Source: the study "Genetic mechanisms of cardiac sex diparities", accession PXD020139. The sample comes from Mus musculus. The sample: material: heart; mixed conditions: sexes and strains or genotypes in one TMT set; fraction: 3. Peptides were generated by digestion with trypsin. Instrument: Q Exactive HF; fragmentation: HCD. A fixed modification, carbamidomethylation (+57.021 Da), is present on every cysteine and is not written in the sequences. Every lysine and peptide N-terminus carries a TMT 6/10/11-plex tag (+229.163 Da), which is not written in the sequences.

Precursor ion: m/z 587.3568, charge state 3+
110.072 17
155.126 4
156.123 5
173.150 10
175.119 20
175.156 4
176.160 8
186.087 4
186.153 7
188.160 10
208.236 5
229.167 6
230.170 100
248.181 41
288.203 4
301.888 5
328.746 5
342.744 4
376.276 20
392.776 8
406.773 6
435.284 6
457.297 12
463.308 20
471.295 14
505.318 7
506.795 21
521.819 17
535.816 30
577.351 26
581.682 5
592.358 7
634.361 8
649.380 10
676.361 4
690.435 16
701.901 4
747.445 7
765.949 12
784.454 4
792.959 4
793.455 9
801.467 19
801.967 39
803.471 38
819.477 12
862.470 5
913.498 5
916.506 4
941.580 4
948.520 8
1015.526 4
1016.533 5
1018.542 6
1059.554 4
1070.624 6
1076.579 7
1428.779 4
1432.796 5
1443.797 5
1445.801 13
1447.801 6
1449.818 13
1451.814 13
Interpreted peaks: y1 +K = 376.276, y2 +S = 463.308, y3 +N = 577.351, y4 +L = 690.435, y5 +E = 819.477, y6 +E = 948.520, y7 +Q = 1076.579, b2++ +PK = 342.744, b3++ +Q = 406.773, b4 +E = 941.580, b4++ = 471.295, b5 +E = 1070.624, b5++ = 535.816, b6++ +L = 592.358, b7++ +N = 649.380, y5-H2O = 801.467, y7-NH3 = 1059.554, parent-NH3+++ = 581.682, whole tag = 230.170
Peptide: PKQEELNSK (prob. 0.99)
PTMs: only the fixed ones; Calculated mass: 1759.0448 Da; Error: +2.1 ppm; Intensity explained: 42%; Backbone bonds with an ion: 7 of 8; Protein match: Myosin light chain 3 (Myl3, P09542); Order not fixed by the main ion series: P1-K2